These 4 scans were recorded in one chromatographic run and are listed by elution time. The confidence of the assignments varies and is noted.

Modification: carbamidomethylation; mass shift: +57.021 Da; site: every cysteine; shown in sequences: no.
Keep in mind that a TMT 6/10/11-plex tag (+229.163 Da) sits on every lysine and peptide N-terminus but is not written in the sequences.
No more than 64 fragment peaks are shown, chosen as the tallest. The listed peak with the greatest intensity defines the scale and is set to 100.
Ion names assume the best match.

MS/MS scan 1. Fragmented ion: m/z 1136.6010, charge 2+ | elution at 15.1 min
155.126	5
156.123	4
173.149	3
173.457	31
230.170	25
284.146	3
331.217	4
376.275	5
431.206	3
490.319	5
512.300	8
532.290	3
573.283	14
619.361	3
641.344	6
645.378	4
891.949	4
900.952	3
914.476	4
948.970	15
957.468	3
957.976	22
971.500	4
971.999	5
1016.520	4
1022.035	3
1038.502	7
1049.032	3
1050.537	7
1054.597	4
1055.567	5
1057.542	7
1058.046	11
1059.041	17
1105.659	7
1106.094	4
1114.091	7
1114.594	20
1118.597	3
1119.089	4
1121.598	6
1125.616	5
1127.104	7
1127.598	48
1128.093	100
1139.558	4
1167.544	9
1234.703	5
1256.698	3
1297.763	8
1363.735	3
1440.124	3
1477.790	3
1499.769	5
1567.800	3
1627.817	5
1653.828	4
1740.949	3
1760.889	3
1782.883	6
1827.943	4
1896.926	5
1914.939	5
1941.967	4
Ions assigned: y1 +K at 376.28; y2 +N at 490.32; y3 +E at 619.36; y5 +KE at 1105.66; y6 +E at 1234.70; y8 +NE[+21.9819] at 1499.77; y9 +Q at 1627.82; y11 +SL at 1827.94; y11²⁺ at 914.48; y12²⁺ +N at 971.50; b1 +T at 331.22; b3 +NS at 532.29; b4 +L at 645.38; b7 +QNE[+21.9819] at 1038.50; b8 +E at 1167.54; b10 +KE at 1653.83; b11 +E at 1782.88; b11²⁺ at 891.95; b12 +N at 1896.93; b12²⁺ at 948.97; prec-H2O²⁺ at 1127.60; prec-NH3²⁺ at 1128.09; cleaved tag at 230.17; y12²⁺ iso1 at 972.00
Peptide: TNSLQNEEKEENK with a sodium ion in place of a proton (+21.982 Da) (unlocalised)
Posterior probability: 90%

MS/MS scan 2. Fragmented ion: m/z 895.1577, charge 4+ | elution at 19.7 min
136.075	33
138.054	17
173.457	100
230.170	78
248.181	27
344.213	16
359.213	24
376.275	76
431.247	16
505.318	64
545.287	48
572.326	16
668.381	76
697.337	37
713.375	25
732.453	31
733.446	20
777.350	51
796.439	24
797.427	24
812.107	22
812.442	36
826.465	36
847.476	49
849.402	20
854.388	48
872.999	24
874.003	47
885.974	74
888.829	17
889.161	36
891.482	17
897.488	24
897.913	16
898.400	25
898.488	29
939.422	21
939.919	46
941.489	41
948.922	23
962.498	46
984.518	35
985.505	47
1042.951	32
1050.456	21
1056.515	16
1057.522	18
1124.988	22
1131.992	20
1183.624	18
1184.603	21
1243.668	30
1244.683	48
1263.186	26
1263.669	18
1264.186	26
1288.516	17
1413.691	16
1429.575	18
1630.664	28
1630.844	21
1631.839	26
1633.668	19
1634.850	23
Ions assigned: y1 +K at 376.28; y2 +E at 505.32; y3 +Y at 668.38; y4 +Q at 796.44; y5 +T at 897.49; y6 +S at 984.52; y8 +AQ[+0.9840] at 1184.60; b8²⁺ at 697.34; b9²⁺ +C at 777.35; b11²⁺ +PG at 854.39; b12²⁺ +S at 897.91; b15²⁺ +TM[+15.9949]G at 1050.46; b16²⁺ +Y at 1131.99; b13-H2O²⁺ at 939.42; b13-NH3²⁺ at 939.92; immonium Y at 136.08; cleaved tag at 230.17
Peptide: GKDTCEEDCPGSTM[+15.9949]GYMAQ[+0.9840]STQYEK
Posterior probability: 65%
Other possibilities: GKDTCEEDCPGSTM[+15.9949]GYMAQSTQYEK isolated at M+1 (prob. 25%)

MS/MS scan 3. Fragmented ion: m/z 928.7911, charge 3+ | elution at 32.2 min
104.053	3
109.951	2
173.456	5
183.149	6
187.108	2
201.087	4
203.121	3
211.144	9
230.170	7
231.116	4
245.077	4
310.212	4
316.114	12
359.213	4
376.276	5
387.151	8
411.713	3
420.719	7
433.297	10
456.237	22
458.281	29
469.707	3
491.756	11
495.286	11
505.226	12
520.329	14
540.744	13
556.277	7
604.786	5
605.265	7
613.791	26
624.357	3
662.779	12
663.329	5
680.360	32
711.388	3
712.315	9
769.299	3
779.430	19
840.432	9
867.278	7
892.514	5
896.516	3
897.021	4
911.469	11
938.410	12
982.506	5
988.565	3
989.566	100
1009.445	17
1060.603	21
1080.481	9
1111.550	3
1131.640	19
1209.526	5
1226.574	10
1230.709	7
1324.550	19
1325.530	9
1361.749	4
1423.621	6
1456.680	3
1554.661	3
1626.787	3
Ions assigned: y1 +K at 376.28; y2 +G at 433.30; y3 +S at 520.33; y4 +C at 680.36; y5 +V at 779.43; y6 +L at 892.51; y7 +P at 989.57; y7²⁺ at 495.29; y8 +A at 1060.60; y9 +A at 1131.64; y10 +V at 1230.71; y11 +M at 1361.75; b1 +E at 359.21; b2 +V at 458.28; b6 at 938.41; b7 +A at 1009.45; b8 +A at 1080.48; b9 +E at 1209.53; b10 +D at 1324.55; b11 +V at 1423.62; b12 +M at 1554.66; y4-NH3 at 663.33; b4-H3PO4 at 624.36; b5-H3PO4 at 711.39; b6-H3PO4 at 840.43; b7-H3PO4 at 911.47; b8-H3PO4 at 982.51; b9-H3PO4 at 1111.55; b10-H3PO4 at 1226.57; b12-H3PO4 at 1456.68; b14-H3PO4 at 1626.79; PL-CO internal at 183.15; EA internal at 201.09; VM-CO internal at 203.12; PL internal at 211.14; VM internal at 231.12; ED internal at 245.08; PLV internal at 310.21; AED internal at 316.11; AAED internal at 387.15; immonium M at 104.05; cleaved tag at 230.17
Peptide: EVPS[+79.9663]SEAAEDVMVAAPLVCSGK
Posterior probability: 70%
Other possibilities: EVPSS[+79.9663]EAAEDVMVAAPLVCSGK (prob. 25%)

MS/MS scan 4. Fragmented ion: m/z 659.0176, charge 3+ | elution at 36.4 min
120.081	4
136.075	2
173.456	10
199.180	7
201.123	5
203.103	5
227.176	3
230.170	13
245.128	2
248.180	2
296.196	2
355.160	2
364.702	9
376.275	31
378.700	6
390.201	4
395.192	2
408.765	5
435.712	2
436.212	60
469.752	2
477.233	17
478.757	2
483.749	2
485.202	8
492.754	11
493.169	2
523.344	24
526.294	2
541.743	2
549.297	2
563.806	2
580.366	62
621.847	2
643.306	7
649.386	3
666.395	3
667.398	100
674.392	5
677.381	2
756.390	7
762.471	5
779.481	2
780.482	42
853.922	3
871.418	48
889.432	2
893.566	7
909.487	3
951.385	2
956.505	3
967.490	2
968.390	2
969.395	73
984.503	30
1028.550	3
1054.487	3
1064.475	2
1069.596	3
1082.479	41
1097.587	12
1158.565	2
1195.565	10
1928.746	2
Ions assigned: y1 +K at 376.28; y2 +F at 523.34; y3 +G at 580.37; y4 +S at 667.40; y5 +L at 780.48; y6 +L at 893.57; b1 +C at 390.20; b2 +S at 477.23; b6 at 969.40; b7 +L at 1082.48; b8 +L at 1195.57; y4-H2O at 649.39; y5-H2O at 762.47; b4-H3PO4 at 643.31; b5-H3PO4 at 756.39; b6-H3PO4 at 871.42; b6-H2O at 951.39; b7-H3PO4 at 984.50; b7-H2O at 1064.48; b8-H3PO4 at 1097.59; a7 at 1054.49; LL-CO internal at 199.18; LS internal at 201.12; LL internal at 227.18; PS[+79.9663]LD internal at 493.17; immonium F at 120.08; cleaved tag at 230.17
Peptide: CSPS[+79.9663]LDLLLSGFK
Posterior probability: 90%

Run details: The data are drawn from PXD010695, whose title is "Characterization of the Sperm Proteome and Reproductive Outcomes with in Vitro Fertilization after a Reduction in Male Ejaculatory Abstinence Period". Sample species: Homo sapiens. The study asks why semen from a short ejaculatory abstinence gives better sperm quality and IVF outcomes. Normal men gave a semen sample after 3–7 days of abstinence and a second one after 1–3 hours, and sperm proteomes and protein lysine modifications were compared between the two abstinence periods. The sample: material: sperm from semen; clinical group: normal. Protease used: trypsin. For these measurements the instrument was Orbitrap Fusion and fragmentation was done by HCD.